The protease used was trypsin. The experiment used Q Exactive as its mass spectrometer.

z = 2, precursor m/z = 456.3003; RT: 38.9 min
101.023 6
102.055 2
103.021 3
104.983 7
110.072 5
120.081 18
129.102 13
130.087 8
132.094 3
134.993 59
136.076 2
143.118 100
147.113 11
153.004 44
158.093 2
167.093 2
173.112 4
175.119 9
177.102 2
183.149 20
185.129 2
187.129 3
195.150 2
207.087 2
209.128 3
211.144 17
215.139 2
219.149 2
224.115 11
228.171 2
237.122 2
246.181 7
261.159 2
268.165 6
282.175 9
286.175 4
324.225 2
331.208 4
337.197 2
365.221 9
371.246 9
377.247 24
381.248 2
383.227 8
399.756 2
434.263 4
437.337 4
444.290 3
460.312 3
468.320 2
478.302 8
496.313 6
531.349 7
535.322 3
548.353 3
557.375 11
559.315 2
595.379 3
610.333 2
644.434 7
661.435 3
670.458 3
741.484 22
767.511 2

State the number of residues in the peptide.
Number of residues: 8.

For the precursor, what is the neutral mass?
910.586 Da. Working: subtract the proton mass 1.00728 from the m/z, then multiply by 2.

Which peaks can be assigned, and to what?
129.102 → y1-H2O+
130.087 → y1-NH3+
143.118 → a1+
147.113 → y1+
228.171 → y2-H2O+
246.181 → y2+
268.165 → b2+
286.175 → internal-LAT
371.246 → y7++
381.248 → b3+
383.227 → internal-PLAT
460.312 → y4+
496.313 → internal-PLATI
531.349 → y5+
535.322 → b5-H2O+
595.379 → internal-PLATIV
644.434 → y6+
741.484 → y7+

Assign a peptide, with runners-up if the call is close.
[+57.0215]-LPLATIVK
P(correct): 90%

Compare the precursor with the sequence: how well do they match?
Theoretical m/z 456.2999; mass error +1.0 ppm.

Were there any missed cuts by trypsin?
Zero missed sites.

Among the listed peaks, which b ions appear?
b2 and b3.

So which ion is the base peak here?
m/z 143.118 represents a1+, namely the first residue (L), charge 1+, minus CO.